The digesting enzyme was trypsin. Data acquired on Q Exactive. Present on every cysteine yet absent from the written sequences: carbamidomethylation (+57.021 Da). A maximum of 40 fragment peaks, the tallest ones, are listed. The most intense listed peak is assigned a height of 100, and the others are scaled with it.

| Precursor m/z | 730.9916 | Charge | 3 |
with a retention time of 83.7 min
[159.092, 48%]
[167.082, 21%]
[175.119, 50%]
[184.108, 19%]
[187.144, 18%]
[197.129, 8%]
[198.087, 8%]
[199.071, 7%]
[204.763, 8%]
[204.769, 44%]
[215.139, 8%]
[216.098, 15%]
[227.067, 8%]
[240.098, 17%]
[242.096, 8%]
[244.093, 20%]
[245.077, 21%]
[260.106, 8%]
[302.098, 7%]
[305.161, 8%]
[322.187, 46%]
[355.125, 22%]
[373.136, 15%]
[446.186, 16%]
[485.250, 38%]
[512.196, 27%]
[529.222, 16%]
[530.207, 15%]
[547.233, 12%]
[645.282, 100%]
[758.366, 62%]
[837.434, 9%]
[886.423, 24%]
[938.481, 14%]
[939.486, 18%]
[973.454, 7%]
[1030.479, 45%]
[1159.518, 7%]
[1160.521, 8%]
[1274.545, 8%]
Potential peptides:
1. QMWTLEQDEGSQICYFR	99%
Mods: only the fixed ones
Chemical formula: C95H139N25O31S2
Calculated monoisotopic mass: 2189.9510 Da
Precursor error: +0.9 ppm
Labelled peaks: 159.092 is immonium W, 175.119 is y(1), 187.144 is int. TL-CO, 197.129 is int. TL-H2O, 198.087 is int. SQ-H2O, 215.139 is int. TL, 216.098 is int. SQ, 227.067 is int. DE-H2O, 242.096 is b(2)-H2O, 244.093 is int. QD, 245.077 is int. DE, 260.106 is b(2), 302.098 is int. DEG, 305.161 is y(2)-NH3, 322.187 is y(2), 355.125 is int. EQD-H2O, 373.136 is int. EQD, 446.186 is b(3), 485.250 is y(3), 529.222 is b(4)-H2O, 530.207 is b(4)-NH3, 547.233 is b(4), 645.282 is y(4), 758.366 is y(5), 886.423 is y(6), 973.454 is y(7), 1030.479 is y(8), 1159.518 is y(9), 1160.521 is y(9) iso1, 1274.545 is y(10)